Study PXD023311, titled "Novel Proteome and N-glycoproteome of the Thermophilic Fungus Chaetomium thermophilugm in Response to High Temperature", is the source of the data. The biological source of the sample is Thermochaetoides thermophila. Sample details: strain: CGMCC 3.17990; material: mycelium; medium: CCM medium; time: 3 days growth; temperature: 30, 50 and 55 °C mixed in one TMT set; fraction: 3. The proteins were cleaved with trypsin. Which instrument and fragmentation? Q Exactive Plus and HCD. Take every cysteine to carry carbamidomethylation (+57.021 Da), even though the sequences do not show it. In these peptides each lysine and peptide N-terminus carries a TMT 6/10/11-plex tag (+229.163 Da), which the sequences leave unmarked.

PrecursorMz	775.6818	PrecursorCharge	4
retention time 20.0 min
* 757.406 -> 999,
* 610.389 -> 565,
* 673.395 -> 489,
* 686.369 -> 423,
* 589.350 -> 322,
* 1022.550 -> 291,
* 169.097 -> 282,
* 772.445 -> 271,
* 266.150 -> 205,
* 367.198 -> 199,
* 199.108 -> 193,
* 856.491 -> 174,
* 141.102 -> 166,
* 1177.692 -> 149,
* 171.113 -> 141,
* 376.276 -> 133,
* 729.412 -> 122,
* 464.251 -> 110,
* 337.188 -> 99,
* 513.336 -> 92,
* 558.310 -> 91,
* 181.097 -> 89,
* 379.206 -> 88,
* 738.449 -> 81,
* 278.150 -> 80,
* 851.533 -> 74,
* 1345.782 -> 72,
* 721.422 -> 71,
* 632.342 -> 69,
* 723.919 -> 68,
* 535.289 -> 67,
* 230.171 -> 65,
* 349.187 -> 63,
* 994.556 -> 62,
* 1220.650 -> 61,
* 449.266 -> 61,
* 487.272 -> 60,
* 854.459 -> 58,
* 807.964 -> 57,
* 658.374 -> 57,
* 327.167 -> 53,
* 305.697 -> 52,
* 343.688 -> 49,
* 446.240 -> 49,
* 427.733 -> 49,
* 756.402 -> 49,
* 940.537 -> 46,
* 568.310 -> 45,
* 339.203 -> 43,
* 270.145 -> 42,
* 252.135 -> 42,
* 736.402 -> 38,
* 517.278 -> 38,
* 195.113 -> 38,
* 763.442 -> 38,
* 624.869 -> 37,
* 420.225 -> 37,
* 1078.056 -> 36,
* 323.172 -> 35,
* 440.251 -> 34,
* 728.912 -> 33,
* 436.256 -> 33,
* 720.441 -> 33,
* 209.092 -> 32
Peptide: EQAQAPPAPTPAPAPTPAPTQIQPHK
Confidence: 99%
Mods: only the fixed ones
Theoretical neutral mass: 3098.6919 Da
Share of listed intensity explained: 90%
Protein match: Uncharacterized protein (CTHT_0039320, G0S3Y5)
Position in protein: 667-692
Precursor neutral mass: 3098.698 Da
Ions assigned:
141.102 int. AP-CO
169.097 int. AP
171.113 int. PT-CO
181.097 int. PT-H2O
195.113 int. PP
199.108 int. PT
230.171 cleaved tag
252.135 int. APT-H2O
266.150 int. APP
270.145 int. APT
305.697 y3++
327.167 int. PTQ
337.188 int. APPA
339.203 int. IQP
367.198 int. PAPT
376.276 y1
440.251 int. PTQI
449.266 y10+++
464.251 int. PPAPT
487.272 b2
513.336 y2
535.289 int. PAPTPA
558.310 b3
568.310 int. PTQIQ
589.350 y8++
610.389 y3
624.869 y9++
658.374 a4
673.395 y10++
686.369 b4
720.441 y4-H2O
721.422 y4-NH3
723.919 y11++
729.412 a5
738.449 y4
757.406 b5
763.442 y12-H2O++
772.445 y12++
807.964 y13++
851.533 y5
854.459 b6
856.491 y14++
940.537 y16++
994.556 a8
1022.550 b8
1177.692 y8
1220.650 b10
1345.782 y10